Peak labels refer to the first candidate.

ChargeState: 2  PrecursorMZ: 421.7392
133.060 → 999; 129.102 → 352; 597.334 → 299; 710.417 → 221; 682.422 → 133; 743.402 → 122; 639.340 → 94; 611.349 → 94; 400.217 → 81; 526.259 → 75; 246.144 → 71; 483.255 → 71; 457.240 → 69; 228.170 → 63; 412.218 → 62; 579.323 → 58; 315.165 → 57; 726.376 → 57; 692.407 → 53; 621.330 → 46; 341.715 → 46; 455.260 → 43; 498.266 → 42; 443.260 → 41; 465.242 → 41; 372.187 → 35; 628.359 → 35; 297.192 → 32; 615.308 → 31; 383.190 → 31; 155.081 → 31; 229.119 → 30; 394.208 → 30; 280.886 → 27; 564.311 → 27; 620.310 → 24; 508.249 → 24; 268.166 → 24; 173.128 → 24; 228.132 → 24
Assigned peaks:
- y1 +N, 133.060
- y2 +L, 246.144
- y4 +PG, 400.217
- y5 +G, 457.240
- y7 +AS, 615.308
- y8 +K, 743.402
- b2 +VK, 228.170
- b5 +ASG, 443.260
- b7 +PG, 597.334
- b8 +L, 710.417
- y2-H2O, 228.132
- y2-NH3, 229.119
- y4-NH3, 383.190
- y6-H2O, 526.259
- y8-NH3, 726.376
- b7-H2O, 579.323
- b8-H2O, 692.407
- a8, 682.422
- int GP, 155.081
- int PGL, 268.166
Best match: VKASGPGLN
P(correct): 99%
Also possible: none found
Modified residues: none
Chemical formula: C36H63N11O12
Matched intensity: 68%
Bonds covered: 6 of 8
Source protein: Filamin-A (FLNA, P21333)
Precursor neutral mass: 841.464 Da
Residues the ladder does not order: A3-S4, P6-G7

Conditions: The material is from Homo sapiens. The method of fragmentation was HCD.